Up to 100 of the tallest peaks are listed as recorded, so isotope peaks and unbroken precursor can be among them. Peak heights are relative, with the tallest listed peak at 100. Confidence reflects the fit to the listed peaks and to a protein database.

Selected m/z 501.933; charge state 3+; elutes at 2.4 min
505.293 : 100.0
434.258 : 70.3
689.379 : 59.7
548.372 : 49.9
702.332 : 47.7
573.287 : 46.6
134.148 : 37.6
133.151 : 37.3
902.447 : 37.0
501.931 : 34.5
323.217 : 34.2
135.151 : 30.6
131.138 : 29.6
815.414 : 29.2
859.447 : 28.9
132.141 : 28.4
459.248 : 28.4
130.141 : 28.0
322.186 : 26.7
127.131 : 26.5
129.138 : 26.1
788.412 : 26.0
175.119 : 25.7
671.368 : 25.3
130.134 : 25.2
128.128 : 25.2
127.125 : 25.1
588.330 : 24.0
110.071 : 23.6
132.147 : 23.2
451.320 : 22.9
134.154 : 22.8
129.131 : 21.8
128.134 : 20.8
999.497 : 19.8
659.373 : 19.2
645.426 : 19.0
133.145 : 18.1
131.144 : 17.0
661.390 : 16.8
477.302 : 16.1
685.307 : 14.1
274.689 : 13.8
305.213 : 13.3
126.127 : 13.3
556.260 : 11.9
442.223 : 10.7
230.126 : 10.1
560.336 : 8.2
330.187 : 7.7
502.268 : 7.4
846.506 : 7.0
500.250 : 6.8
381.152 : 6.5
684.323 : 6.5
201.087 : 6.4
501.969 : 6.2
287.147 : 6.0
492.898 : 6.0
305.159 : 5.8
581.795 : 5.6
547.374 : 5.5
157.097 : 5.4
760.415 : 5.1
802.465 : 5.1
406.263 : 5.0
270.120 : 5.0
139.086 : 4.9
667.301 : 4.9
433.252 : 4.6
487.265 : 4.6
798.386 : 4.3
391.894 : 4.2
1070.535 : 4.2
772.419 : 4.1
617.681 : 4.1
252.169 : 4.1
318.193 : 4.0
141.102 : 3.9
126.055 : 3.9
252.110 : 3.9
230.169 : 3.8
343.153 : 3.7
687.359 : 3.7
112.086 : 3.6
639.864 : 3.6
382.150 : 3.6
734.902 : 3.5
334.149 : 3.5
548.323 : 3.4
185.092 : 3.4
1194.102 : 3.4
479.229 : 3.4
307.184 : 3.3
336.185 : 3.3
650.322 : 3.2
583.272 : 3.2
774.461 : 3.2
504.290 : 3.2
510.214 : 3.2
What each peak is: y1+ +R 175.12; y2+ +F 322.19; y3+ +H 459.25; y3++ 230.13; y4+ +N 573.29; y4++ 287.15; y5+ +E 702.33; y6+ +I 815.41; y7+ +S 902.45; y8+ +P 999.50; y8++ 500.25; y9+ +A 1070.54; b1+ +(tmtpro)-E 434.26; b2+ +A 505.29; b4+ +PS 689.38; b5+ +I 802.47; y2-NH3+ 305.16; y3-NH3+ 442.22; y4-NH3+ 556.26; y5-H2O+ 684.32; y5-NH3+ 685.31; y5-NH3++ 343.15; y6-NH3+ 798.39; b4-H2O+ 671.37; a1+ 406.26; a2+ 477.30; a5+ 774.46; precursor+++ 501.93; PS-CO internal 157.10; PS internal 185.09; NH internal 252.11; ENH internal 381.15; H immonium 110.07; R-NH3 immonium 112.09; whole tag 305.21; reporter 126.13; reporter 127.13; reporter 127.13; reporter 128.13; reporter 128.13; reporter 129.13; reporter 129.14; reporter 130.13; reporter 130.14; reporter 131.14; reporter 131.14; reporter 132.14; reporter 132.15; reporter 133.15; reporter 133.15; reporter 134.15; reporter 134.15; reporter 135.15; precursor+++ isotope 502.27
Peptide call: (tmtpro)-EAPSIENHFR, probability 99%
Formula: C60[13C]7H103N17[15N]2O20 | Calculated mass: 1502.7802 Da | Share of listed intensity explained: 74% | Backbone bonds with an ion: 9 of 9 | Protein: Mitochondrial protein C2orf69 (C2orf69, Q8N8R5) | Protein positions: 371-380 | Observed mass: 1502.777 Da | Stretches of unproven order: none

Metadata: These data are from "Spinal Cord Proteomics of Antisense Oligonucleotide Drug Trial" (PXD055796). The sample comes from Homo sapiens. Conditions of this sample: run type: fraction series; material: spinal cord tissue; extract: high-pH reversed-phase peptide fraction; fraction: 58. Peptides were generated by digestion with trypsin. Instrument and fragmentation method: Orbitrap Astral, HCD.